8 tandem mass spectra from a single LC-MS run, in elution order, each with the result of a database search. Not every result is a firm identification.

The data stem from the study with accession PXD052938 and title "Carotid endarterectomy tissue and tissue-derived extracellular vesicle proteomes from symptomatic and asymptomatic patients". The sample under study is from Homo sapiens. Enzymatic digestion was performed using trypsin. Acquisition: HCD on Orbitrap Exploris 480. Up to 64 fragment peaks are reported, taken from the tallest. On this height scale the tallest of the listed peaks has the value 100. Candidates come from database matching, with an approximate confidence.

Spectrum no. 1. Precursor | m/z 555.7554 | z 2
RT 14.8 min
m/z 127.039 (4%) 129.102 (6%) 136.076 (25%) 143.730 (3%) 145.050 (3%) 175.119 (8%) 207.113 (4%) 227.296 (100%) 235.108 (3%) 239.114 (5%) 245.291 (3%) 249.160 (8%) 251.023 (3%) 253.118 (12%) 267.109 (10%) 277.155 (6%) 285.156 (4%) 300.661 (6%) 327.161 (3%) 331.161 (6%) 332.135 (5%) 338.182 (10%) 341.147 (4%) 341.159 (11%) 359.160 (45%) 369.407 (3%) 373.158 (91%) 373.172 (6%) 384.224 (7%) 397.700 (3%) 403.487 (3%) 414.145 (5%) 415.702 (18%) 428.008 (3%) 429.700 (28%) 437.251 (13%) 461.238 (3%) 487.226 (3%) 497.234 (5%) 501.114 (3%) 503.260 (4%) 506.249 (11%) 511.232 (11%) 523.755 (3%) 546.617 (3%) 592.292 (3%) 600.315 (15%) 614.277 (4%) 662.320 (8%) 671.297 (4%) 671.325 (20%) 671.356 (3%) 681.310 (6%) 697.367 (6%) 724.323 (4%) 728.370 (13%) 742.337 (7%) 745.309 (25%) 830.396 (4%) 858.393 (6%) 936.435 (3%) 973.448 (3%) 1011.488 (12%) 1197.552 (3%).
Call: HEM[Oxidation]PPHIYA
ID confidence: almost certain, 99%
Other possibilities: none in contention
Formula: C50H71N13O14S
Cleavages seen: 8 of 8
Identified fragments:
m/z 127.039 (4%)(n/a) 129.102 (6%)(n/a) 136.076 (25%)(Y immonium) 143.730 (3%)(n/a) 145.050 (3%)(n/a) 175.119 (8%)(n/a) 207.113 (4%)(n/a) 227.296 (100%)(n/a) 235.108 (3%)(y2-18) 239.114 (5%)(a2) 245.291 (3%)(n/a) 249.160 (8%)(n/a) 251.023 (3%)(n/a) 253.118 (12%)(y2) 267.109 (10%)(b2) 277.155 (6%)(n/a) 285.156 (4%)(n/a) 300.661 (6%)(y5(2+)) 327.161 (3%)(n/a) 331.161 (6%)(n/a) 332.135 (5%)(n/a) 338.182 (10%)(n/a) 341.147 (4%)(n/a) 341.159 (11%)(n/a) 359.160 (45%)(n/a) 369.407 (3%)(n/a) 373.158 (91%)(b6(2+)) 373.172 (6%)(n/a) 384.224 (7%)(n/a) 397.700 (3%)(n/a) 403.487 (3%)(n/a) 414.145 (5%)(b3) 415.702 (18%)(n/a) 428.008 (3%)(n/a) 429.700 (28%)(b7(2+)) 437.251 (13%)(n/a) 461.238 (3%)(n/a) 487.226 (3%)(y8(2+)) 497.234 (5%)(n/a) 501.114 (3%)(n/a) 503.260 (4%)(y4) 506.249 (11%)(n/a) 511.232 (11%)(b8(2+)) 523.755 (3%)(p-64(2+)) 546.617 (3%)(n/a) 592.292 (3%)(n/a) 600.315 (15%)(y5) 614.277 (4%)(n/a) 662.320 (8%)(n/a) 671.297 (4%)(n/a) 671.325 (20%)(n/a) 671.356 (3%)(n/a) 681.310 (6%)(b6-64) 697.367 (6%)(y6) 724.323 (4%)(n/a) 728.370 (13%)(n/a) 742.337 (7%)(n/a) 745.309 (25%)(b6) 830.396 (4%)(a7) 858.393 (6%)(b7) 936.435 (3%)(n/a) 973.448 (3%)(y8) 1011.488 (12%)(n/a) 1197.552 (3%)(n/a).

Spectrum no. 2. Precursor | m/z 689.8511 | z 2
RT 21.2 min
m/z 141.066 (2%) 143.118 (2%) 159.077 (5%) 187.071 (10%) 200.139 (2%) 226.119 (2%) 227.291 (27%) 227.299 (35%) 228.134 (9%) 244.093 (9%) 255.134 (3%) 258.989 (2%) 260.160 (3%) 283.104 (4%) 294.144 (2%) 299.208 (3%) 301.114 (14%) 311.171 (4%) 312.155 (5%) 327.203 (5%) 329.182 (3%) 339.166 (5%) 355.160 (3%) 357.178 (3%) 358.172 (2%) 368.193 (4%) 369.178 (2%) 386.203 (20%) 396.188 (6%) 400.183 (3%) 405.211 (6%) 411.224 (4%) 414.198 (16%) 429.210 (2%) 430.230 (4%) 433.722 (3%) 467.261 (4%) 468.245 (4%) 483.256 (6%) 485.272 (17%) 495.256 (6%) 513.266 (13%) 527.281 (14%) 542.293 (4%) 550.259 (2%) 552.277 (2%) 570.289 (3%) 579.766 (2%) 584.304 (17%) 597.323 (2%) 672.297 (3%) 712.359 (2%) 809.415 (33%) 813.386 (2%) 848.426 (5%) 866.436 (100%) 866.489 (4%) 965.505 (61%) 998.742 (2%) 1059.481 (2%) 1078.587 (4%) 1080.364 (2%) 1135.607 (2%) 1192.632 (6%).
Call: GEGGIVGPQGPP[Oxidation]GP[Oxidation]K
ID confidence: more likely than not, 75%
Other possibilities: none in contention
Identified fragments:
m/z 141.066 (2%)(n/a) 143.118 (2%)(n/a) 159.077 (5%)(a2) 187.071 (10%)(b2) 200.139 (2%)(n/a) 226.119 (2%)(PQ internal) 227.291 (27%)(n/a) 227.299 (35%)(n/a) 228.134 (9%)(GGI internal) 244.093 (9%)(b3) 255.134 (3%)(n/a) 258.989 (2%)(n/a) 260.160 (3%)(y2) 283.104 (4%)(b4-18) 294.144 (2%)(n/a) 299.208 (3%)(n/a) 301.114 (14%)(b4) 311.171 (4%)(n/a) 312.155 (5%)(n/a) 327.203 (5%)(GGIV internal) 329.182 (3%)(n/a) 339.166 (5%)(n/a) 355.160 (3%)(n/a) 357.178 (3%)(EGGI internal) 358.172 (2%)(n/a) 368.193 (4%)(n/a) 369.178 (2%)(n/a) 386.203 (20%)(a5) 396.188 (6%)(b5-18) 400.183 (3%)(n/a) 405.211 (6%)(y8(2+)) 411.224 (4%)(n/a) 414.198 (16%)(b5) 429.210 (2%)(n/a) 430.230 (4%)(y4) 433.722 (3%)(y9(2+)) 467.261 (4%)(n/a) 468.245 (4%)(n/a) 483.256 (6%)(y10(2+)) 485.272 (17%)(a6) 495.256 (6%)(b6-18) 513.266 (13%)(b6) 527.281 (14%)(y5) 542.293 (4%)(a7) 550.259 (2%)(PQGPP[Oxidation]G internal) 552.277 (2%)(b7-18) 570.289 (3%)(b7) 579.766 (2%)(n/a) 584.304 (17%)(y6) 597.323 (2%)(n/a) 672.297 (3%)(n/a) 712.359 (2%)(y7) 809.415 (33%)(y8) 813.386 (2%)(n/a) 848.426 (5%)(n/a) 866.436 (100%)(y9) 866.489 (4%)(n/a) 965.505 (61%)(y10) 998.742 (2%)(n/a) 1059.481 (2%)(n/a) 1078.587 (4%)(y11) 1080.364 (2%)(n/a) 1135.607 (2%)(y12) 1192.632 (6%)(y13).

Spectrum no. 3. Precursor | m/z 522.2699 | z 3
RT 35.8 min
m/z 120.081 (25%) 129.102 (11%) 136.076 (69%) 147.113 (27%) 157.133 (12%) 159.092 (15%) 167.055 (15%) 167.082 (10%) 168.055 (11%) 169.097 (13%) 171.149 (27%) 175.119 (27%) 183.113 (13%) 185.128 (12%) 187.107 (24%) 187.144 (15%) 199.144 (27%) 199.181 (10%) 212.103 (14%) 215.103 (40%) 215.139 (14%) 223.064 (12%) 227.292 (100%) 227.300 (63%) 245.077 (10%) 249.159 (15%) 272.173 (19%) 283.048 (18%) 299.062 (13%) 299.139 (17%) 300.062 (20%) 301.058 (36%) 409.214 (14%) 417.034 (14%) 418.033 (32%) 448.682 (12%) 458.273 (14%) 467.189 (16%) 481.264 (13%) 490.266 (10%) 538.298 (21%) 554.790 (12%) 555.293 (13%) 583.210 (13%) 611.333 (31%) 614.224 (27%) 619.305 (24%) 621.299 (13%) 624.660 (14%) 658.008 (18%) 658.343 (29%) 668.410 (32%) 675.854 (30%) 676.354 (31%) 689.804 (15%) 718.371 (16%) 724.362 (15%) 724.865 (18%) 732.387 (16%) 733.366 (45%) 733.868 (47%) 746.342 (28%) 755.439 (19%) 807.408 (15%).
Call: VDELESHSPLSVPR
ID confidence: almost certain, 99%
Other possibilities: none in contention
Formula: C67H109N19O24
Cleavages seen: 10 of 13
Protein's organism: Homo sapiens
Identified fragments:
m/z 120.081 (25%)(n/a) 129.102 (11%)(n/a) 136.076 (69%)(n/a) 147.113 (27%)(n/a) 157.133 (12%)(n/a) 159.092 (15%)(n/a) 167.055 (15%)(n/a) 167.082 (10%)(n/a) 168.055 (11%)(n/a) 169.097 (13%)(n/a) 171.149 (27%)(n/a) 175.119 (27%)(y1) 183.113 (13%)(n/a) 185.128 (12%)(n/a) 187.107 (24%)(a2) 187.144 (15%)(n/a) 199.144 (27%)(n/a) 199.181 (10%)(n/a) 212.103 (14%)(n/a) 215.103 (40%)(b2) 215.139 (14%)(n/a) 223.064 (12%)(n/a) 227.292 (100%)(n/a) 227.300 (63%)(n/a) 245.077 (10%)(n/a) 249.159 (15%)(n/a) 272.173 (19%)(y2) 283.048 (18%)(n/a) 299.062 (13%)(n/a) 299.139 (17%)(n/a) 300.062 (20%)(n/a) 301.058 (36%)(n/a) 409.214 (14%)(n/a) 417.034 (14%)(n/a) 418.033 (32%)(n/a) 448.682 (12%)(n/a) 458.273 (14%)(y4) 467.189 (16%)(n/a) 481.264 (13%)(y9-18(2+)) 490.266 (10%)(y9(2+)) 538.298 (21%)(n/a) 554.790 (12%)(y10(2+)) 555.293 (13%)(y10(2+)+i) 583.210 (13%)(n/a) 611.333 (31%)(y11(2+)) 614.224 (27%)(n/a) 619.305 (24%)(n/a) 621.299 (13%)(n/a) 624.660 (14%)(n/a) 658.008 (18%)(n/a) 658.343 (29%)(n/a) 668.410 (32%)(y6) 675.854 (30%)(y12(2+)) 676.354 (31%)(y12(2+)+i) 689.804 (15%)(n/a) 718.371 (16%)(n/a) 724.362 (15%)(y13-18(2+)) 724.865 (18%)(y13-18(2+)+i) 732.387 (16%)(n/a) 733.366 (45%)(y13(2+)) 733.868 (47%)(y13(2+)+i) 746.342 (28%)(n/a) 755.439 (19%)(y7) 807.408 (15%)(n/a).

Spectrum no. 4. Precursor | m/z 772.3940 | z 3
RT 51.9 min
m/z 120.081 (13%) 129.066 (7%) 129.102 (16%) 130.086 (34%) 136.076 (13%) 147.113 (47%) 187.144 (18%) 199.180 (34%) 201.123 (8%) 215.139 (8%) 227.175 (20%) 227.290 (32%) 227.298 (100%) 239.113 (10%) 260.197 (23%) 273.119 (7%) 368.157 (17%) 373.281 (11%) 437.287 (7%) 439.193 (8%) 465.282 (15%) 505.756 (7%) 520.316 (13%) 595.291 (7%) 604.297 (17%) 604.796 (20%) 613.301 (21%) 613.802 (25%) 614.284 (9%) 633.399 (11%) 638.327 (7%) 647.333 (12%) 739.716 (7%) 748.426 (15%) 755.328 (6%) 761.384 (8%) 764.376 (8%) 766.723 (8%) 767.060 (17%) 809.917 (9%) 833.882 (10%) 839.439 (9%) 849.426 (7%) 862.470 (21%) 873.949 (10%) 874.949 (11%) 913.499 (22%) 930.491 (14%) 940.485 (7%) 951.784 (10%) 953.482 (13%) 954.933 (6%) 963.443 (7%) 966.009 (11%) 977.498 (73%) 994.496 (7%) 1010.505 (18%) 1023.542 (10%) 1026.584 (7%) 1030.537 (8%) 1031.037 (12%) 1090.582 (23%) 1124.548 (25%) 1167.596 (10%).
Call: IITHP[Oxidation]NFNGNTLDNDIM[Oxidation]LIK
ID confidence: more likely than not, 75%
Other possibilities: none in contention
Identified fragments:
m/z 120.081 (13%)(F immonium) 129.066 (7%)(n/a) 129.102 (16%)(y1-18) 130.086 (34%)(y1-17) 136.076 (13%)(n/a) 147.113 (47%)(y1) 187.144 (18%)(y3(2+)) 199.180 (34%)(a2) 201.123 (8%)(n/a) 215.139 (8%)(IT internal) 227.175 (20%)(b2) 227.290 (32%)(n/a) 227.298 (100%)(n/a) 239.113 (10%)(TH internal) 260.197 (23%)(y2) 273.119 (7%)(GNT internal) 368.157 (17%)(n/a) 373.281 (11%)(y3) 437.287 (7%)(a4) 439.193 (8%)(n/a) 465.282 (15%)(b4) 505.756 (7%)(b9(2+)) 520.316 (13%)(y4) 595.291 (7%)(n/a) 604.297 (17%)(b11-18(2+)) 604.796 (20%)(b11-18(2+)+i) 613.301 (21%)(b11(2+)) 613.802 (25%)(b11(2+)+i) 614.284 (9%)(n/a) 633.399 (11%)(y5) 638.327 (7%)(n/a) 647.333 (12%)(n/a) 739.716 (7%)(n/a) 748.426 (15%)(y6) 755.328 (6%)(n/a) 761.384 (8%)(n/a) 764.376 (8%)(n/a) 766.723 (8%)(p-17(3+)) 767.060 (17%)(p-17(3+)+i) 809.917 (9%)(n/a) 833.882 (10%)(n/a) 839.439 (9%)(b7) 849.426 (7%)(n/a) 862.470 (21%)(y7) 873.949 (10%)(n/a) 874.949 (11%)(n/a) 913.499 (22%)(y8-64) 930.491 (14%)(n/a) 940.485 (7%)(n/a) 951.784 (10%)(n/a) 953.482 (13%)(b8) 954.933 (6%)(n/a) 963.443 (7%)(b17-17(2+)) 966.009 (11%)(n/a) 977.498 (73%)(y8) 994.496 (7%)(n/a) 1010.505 (18%)(b9) 1023.542 (10%)(n/a) 1026.584 (7%)(y9-64) 1030.537 (8%)(n/a) 1031.037 (12%)(n/a) 1090.582 (23%)(y9) 1124.548 (25%)(b10) 1167.596 (10%)(n/a).

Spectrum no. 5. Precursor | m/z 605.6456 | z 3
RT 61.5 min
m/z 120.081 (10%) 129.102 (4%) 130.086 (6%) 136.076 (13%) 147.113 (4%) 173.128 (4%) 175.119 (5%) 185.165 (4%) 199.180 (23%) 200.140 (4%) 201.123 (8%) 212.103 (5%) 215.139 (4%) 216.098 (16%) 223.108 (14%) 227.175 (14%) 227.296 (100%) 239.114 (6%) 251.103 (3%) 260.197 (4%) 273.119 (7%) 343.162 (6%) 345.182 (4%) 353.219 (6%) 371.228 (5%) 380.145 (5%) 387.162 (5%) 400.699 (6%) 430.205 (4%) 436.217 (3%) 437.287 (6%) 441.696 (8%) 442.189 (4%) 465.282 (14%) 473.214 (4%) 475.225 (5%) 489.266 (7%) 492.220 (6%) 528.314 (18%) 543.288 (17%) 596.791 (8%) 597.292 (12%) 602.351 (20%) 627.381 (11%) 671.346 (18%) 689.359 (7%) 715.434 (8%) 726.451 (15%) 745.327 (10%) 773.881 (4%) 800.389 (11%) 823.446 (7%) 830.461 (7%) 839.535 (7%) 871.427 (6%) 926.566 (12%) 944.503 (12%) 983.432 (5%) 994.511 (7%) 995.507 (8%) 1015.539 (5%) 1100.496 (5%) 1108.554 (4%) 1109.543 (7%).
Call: GRDTLQEANDILNN[Deamidated]LK
ID confidence: about even, 50%
Other possibilities: GRDTLQEANDILN[Deamidated]NLK [about even, 50%]
Protein's organism: Homo sapiens
Identified fragments (first sequence):
m/z 120.081 (10%)(n/a) 129.102 (4%)(y1-18) 130.086 (6%)(y1-17) 136.076 (13%)(n/a) 147.113 (4%)(y1) 173.128 (4%)(n/a) 175.119 (5%)(n/a) 185.165 (4%)(n/a) 199.180 (23%)(n/a) 200.140 (4%)(n/a) 201.123 (8%)(n/a) 212.103 (5%)(n/a) 215.139 (4%)(n/a) 216.098 (16%)(n/a) 223.108 (14%)(n/a) 227.175 (14%)(n/a) 227.296 (100%)(n/a) 239.114 (6%)(n/a) 251.103 (3%)(n/a) 260.197 (4%)(y2) 273.119 (7%)(n/a) 343.162 (6%)(NDI internal) 345.182 (4%)(n/a) 353.219 (6%)(n/a) 371.228 (5%)(n/a) 380.145 (5%)(n/a) 387.162 (5%)(n/a) 400.699 (6%)(b7(2+)) 430.205 (4%)(b4) 436.217 (3%)(b8(2+)) 437.287 (6%)(n/a) 441.696 (8%)(n/a) 442.189 (4%)(n/a) 465.282 (14%)(n/a) 473.214 (4%)(n/a) 475.225 (5%)(n/a) 489.266 (7%)(y4) 492.220 (6%)(n/a) 528.314 (18%)(n/a) 543.288 (17%)(b5) 596.791 (8%)(n/a) 597.292 (12%)(n/a) 602.351 (20%)(y5) 627.381 (11%)(n/a) 671.346 (18%)(b6) 689.359 (7%)(n/a) 715.434 (8%)(y6) 726.451 (15%)(n/a) 745.327 (10%)(n/a) 773.881 (4%)(n/a) 800.389 (11%)(b7) 823.446 (7%)(n/a) 830.461 (7%)(y7) 839.535 (7%)(n/a) 871.427 (6%)(b8) 926.566 (12%)(n/a) 944.503 (12%)(y8) 983.432 (5%)(n/a) 994.511 (7%)(n/a) 995.507 (8%)(n/a) 1015.539 (5%)(y9) 1100.496 (5%)(b10) 1108.554 (4%)(n/a) 1109.543 (7%)(n/a).

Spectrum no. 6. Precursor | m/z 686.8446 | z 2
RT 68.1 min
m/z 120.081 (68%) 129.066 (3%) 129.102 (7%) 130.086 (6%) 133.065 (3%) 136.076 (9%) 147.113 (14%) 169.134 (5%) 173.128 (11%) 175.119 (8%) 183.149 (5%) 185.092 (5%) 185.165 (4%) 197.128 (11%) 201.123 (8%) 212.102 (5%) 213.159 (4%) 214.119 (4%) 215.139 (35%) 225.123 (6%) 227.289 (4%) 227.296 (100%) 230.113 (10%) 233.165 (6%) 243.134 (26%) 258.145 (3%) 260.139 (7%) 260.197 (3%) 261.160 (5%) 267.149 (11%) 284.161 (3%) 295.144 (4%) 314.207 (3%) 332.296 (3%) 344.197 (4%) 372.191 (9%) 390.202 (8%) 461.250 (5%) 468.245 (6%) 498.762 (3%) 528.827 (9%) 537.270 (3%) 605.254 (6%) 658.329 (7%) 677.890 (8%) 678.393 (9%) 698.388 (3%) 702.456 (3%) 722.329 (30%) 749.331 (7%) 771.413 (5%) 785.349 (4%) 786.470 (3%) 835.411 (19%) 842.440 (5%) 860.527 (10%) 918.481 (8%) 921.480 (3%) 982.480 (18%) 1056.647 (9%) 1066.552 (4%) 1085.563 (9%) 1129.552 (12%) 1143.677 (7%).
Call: ELFFINM[Oxidation]WQK selected as M+1
ID confidence: almost certain, 99%
Other possibilities: none in contention
Formula: C66H94N14O16S
Cleavages seen: 6 of 9
Protein's organism: Homo sapiens
Identified fragments:
m/z 120.081 (68%)(F immonium) 129.066 (3%)(n/a) 129.102 (7%)(y1-18) 130.086 (6%)(y1-17) 133.065 (3%)(n/a) 136.076 (9%)(n/a) 147.113 (14%)(y1) 169.134 (5%)(n/a) 173.128 (11%)(n/a) 175.119 (8%)(n/a) 183.149 (5%)(n/a) 185.092 (5%)(n/a) 185.165 (4%)(n/a) 197.128 (11%)(n/a) 201.123 (8%)(n/a) 212.102 (5%)(n/a) 213.159 (4%)(n/a) 214.119 (4%)(n/a) 215.139 (35%)(a2) 225.123 (6%)(b2-18) 227.289 (4%)(n/a) 227.296 (100%)(n/a) 230.113 (10%)(n/a) 233.165 (6%)(LF-28 internal) 243.134 (26%)(b2) 258.145 (3%)(y2-17) 260.139 (7%)(n/a) 260.197 (3%)(n/a) 261.160 (5%)(LF internal) 267.149 (11%)(FF-28 internal) 284.161 (3%)(n/a) 295.144 (4%)(FF internal) 314.207 (3%)(n/a) 332.296 (3%)(n/a) 344.197 (4%)(n/a) 372.191 (9%)(b3-18) 390.202 (8%)(b3) 461.250 (5%)(y3) 468.245 (6%)(n/a) 498.762 (3%)(n/a) 528.827 (9%)(n/a) 537.270 (3%)(b4) 605.254 (6%)(n/a) 658.329 (7%)(y5-64) 677.890 (8%)(n/a) 678.393 (9%)(n/a) 698.388 (3%)(n/a) 702.456 (3%)(n/a) 722.329 (30%)(y5) 749.331 (7%)(n/a) 771.413 (5%)(y6-64) 785.349 (4%)(n/a) 786.470 (3%)(n/a) 835.411 (19%)(y6) 842.440 (5%)(n/a) 860.527 (10%)(n/a) 918.481 (8%)(y7-64) 921.480 (3%)(n/a) 982.480 (18%)(y7) 1056.647 (9%)(n/a) 1066.552 (4%)(n/a) 1085.563 (9%)(n/a) 1129.552 (12%)(y8) 1143.677 (7%)(n/a).

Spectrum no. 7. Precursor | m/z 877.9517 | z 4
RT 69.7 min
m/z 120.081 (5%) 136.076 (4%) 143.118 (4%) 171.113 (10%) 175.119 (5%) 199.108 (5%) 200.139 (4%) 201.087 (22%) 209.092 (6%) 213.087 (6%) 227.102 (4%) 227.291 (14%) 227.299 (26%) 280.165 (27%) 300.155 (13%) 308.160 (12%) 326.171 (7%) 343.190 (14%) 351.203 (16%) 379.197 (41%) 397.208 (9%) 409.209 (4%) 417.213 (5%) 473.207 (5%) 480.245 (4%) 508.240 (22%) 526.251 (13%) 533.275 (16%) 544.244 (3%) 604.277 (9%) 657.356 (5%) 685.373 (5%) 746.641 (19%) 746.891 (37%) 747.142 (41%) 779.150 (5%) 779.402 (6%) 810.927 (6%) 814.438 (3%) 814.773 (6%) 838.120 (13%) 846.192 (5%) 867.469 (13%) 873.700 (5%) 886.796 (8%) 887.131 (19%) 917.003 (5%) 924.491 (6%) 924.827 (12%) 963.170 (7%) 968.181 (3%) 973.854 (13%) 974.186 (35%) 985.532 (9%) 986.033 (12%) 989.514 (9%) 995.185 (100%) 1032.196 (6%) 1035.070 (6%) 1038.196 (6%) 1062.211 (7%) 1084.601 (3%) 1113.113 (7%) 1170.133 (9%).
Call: EPVAEPDIM[Oxidation]ATNGVVHVITNVLQPPAN[Deamidated]RPQER
ID confidence: more likely than not, 80%
Other possibilities: EPVAEP[Oxidation]DIMATNGVVHVITNVLQPPAN[Deamidated]RPQER [less likely, 15%]
Protein's organism: Homo sapiens
Identified fragments (first sequence):
m/z 120.081 (5%)(n/a) 136.076 (4%)(n/a) 143.118 (4%)(VA-28 internal) 171.113 (10%)(VA internal) 175.119 (5%)(y1) 199.108 (5%)(a2) 200.139 (4%)(n/a) 201.087 (22%)(AE internal) 209.092 (6%)(b2-18) 213.087 (6%)(PD internal) 227.102 (4%)(b2) 227.291 (14%)(n/a) 227.299 (26%)(n/a) 280.165 (27%)(n/a) 300.155 (13%)(VAE internal) 308.160 (12%)(b3-18) 326.171 (7%)(b3) 343.190 (14%)(y5(2+)) 351.203 (16%)(n/a) 379.197 (41%)(b4-18) 397.208 (9%)(b4) 409.209 (4%)(n/a) 417.213 (5%)(n/a) 473.207 (5%)(PDIM[Oxidation] internal) 480.245 (4%)(n/a) 508.240 (22%)(b5-18) 526.251 (13%)(b5) 533.275 (16%)(y9(2+)) 544.244 (3%)(PDIM[Oxidation]A internal) 604.277 (9%)(n/a) 657.356 (5%)(y17(3+)) 685.373 (5%)(y5) 746.641 (19%)(n/a) 746.891 (37%)(n/a) 747.142 (41%)(n/a) 779.150 (5%)(n/a) 779.402 (6%)(n/a) 810.927 (6%)(y14(2+)) 814.438 (3%)(n/a) 814.773 (6%)(n/a) 838.120 (13%)(n/a) 846.192 (5%)(n/a) 867.469 (13%)(y15(2+)) 873.700 (5%)(p-17(4+)) 886.796 (8%)(y24(3+)) 887.131 (19%)(y24(3+)+i) 917.003 (5%)(y16(2+)) 924.491 (6%)(y25(3+)) 924.827 (12%)(y25(3+)+i) 963.170 (7%)(n/a) 968.181 (3%)(n/a) 973.854 (13%)(n/a) 974.186 (35%)(n/a) 985.532 (9%)(y17(2+)) 986.033 (12%)(y17(2+)+i) 989.514 (9%)(n/a) 995.185 (100%)(y27(3+)) 1032.196 (6%)(n/a) 1035.070 (6%)(y18(2+)) 1038.196 (6%)(y28(3+)) 1062.211 (7%)(n/a) 1084.601 (3%)(y19(2+)) 1113.113 (7%)(y20(2+)) 1170.133 (9%)(y21(2+)).

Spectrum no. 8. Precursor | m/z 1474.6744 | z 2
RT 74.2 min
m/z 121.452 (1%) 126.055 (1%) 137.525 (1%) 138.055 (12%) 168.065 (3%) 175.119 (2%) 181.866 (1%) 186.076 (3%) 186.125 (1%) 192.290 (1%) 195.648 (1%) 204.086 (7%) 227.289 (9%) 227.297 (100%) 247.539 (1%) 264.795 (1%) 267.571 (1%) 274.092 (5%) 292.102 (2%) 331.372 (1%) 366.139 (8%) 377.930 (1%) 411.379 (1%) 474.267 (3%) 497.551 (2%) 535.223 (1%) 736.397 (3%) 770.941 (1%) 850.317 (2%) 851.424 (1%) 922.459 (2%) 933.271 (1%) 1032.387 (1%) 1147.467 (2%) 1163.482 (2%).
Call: NEGEGAYEAELFVM[Oxidation]IPEEADYVGIER selected as M+2
ID confidence: more likely than not, 80%
Other possibilities: NEGEGAYEAELFVMIP[Oxidation]EEADYVGIER selected as M+2 [less likely, 5%]
Protein's organism: Homo sapiens
Identified fragments (first sequence):
m/z 121.452 (1%)(n/a) 126.055 (1%)(n/a) 137.525 (1%)(n/a) 138.055 (12%)(n/a) 168.065 (3%)(n/a) 175.119 (2%)(y1) 181.866 (1%)(n/a) 186.076 (3%)(n/a) 186.125 (1%)(n/a) 192.290 (1%)(n/a) 195.648 (1%)(n/a) 204.086 (7%)(n/a) 227.289 (9%)(n/a) 227.297 (100%)(n/a) 247.539 (1%)(n/a) 264.795 (1%)(n/a) 267.571 (1%)(n/a) 274.092 (5%)(n/a) 292.102 (2%)(n/a) 331.372 (1%)(n/a) 366.139 (8%)(n/a) 377.930 (1%)(n/a) 411.379 (1%)(n/a) 474.267 (3%)(y4) 497.551 (2%)(n/a) 535.223 (1%)(n/a) 736.397 (3%)(y6) 770.941 (1%)(n/a) 850.317 (2%)(b8) 851.424 (1%)(y7) 922.459 (2%)(y8) 933.271 (1%)(n/a) 1032.387 (1%)(b10-18) 1147.467 (2%)(n/a) 1163.482 (2%)(b11).